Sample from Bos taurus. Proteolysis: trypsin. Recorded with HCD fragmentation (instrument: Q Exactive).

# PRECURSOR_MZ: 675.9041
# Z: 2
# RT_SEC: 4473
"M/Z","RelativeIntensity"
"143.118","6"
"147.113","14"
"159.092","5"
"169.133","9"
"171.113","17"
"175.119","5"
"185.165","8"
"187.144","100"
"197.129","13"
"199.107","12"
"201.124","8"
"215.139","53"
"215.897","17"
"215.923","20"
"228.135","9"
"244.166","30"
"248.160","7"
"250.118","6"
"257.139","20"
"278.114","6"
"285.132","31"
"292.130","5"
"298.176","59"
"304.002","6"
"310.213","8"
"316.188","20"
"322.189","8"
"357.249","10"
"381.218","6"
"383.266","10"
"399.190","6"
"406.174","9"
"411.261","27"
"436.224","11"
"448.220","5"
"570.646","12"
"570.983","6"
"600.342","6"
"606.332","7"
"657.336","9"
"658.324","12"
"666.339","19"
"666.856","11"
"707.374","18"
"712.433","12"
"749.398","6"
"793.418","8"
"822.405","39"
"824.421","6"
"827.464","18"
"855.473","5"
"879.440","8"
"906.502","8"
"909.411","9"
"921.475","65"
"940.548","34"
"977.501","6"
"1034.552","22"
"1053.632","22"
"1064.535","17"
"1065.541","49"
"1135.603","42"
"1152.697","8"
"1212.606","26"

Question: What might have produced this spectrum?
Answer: TPVILN(deam)GQAVLPK
P(correct): 99%

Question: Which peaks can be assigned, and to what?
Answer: 147.113 -> y1, 171.113 -> a2, 199.107 -> b2, 244.166 -> y2, 298.176 -> b3, 310.213 -> int(PVI), 357.249 -> y3, 383.266 -> a4, 411.261 -> b4, 712.433 -> y7, 827.464 -> y8, 940.548 -> y9, 1053.632 -> y10, 1152.697 -> y11

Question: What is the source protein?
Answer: Complement factor H (CFH, Q28085), residues 212 to 224.

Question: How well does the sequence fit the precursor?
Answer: That is an error of +1.3 ppm, since the calculated m/z is 675.9032.